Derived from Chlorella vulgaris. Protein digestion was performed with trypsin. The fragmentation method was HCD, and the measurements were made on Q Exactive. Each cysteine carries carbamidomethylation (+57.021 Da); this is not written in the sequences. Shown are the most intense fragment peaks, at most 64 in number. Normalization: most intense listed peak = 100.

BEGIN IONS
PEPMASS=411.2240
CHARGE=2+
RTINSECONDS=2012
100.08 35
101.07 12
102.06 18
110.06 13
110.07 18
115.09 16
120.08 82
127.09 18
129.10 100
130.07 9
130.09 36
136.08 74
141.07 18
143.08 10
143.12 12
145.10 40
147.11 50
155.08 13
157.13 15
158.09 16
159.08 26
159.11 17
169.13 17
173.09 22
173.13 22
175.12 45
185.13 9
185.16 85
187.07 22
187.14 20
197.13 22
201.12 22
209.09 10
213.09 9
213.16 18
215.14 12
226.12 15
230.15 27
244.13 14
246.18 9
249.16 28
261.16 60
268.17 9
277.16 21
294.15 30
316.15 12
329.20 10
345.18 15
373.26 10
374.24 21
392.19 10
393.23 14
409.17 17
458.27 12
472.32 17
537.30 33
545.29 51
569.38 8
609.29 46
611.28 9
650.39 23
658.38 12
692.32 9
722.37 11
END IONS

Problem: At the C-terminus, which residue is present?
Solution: Lysine, written K.

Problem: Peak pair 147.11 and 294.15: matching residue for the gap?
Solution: The spacing of 147.04 matches methionine (M) with oxidation, whose residue mass is 147.04.

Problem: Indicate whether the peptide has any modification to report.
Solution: Yes, it is modified: oxidation on M6.

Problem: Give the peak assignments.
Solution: 147.11: y1 +K; 294.15: y2 +M(ox); 409.17: y3 +D; 609.29: y5 +SI; 722.37: y6 +L; 213.16: b2 +VL; 129.10: y1-H2O; 130.09: y1-NH3; 230.15: y2-CH4SO; 345.18: y3-CH4SO; 545.29: y5-CH4SO; 658.38: y6-CH4SO; 185.16: a2

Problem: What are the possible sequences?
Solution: VLSIDM(ox)K
Probability: 99%

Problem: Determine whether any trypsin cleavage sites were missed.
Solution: The peptide contains none.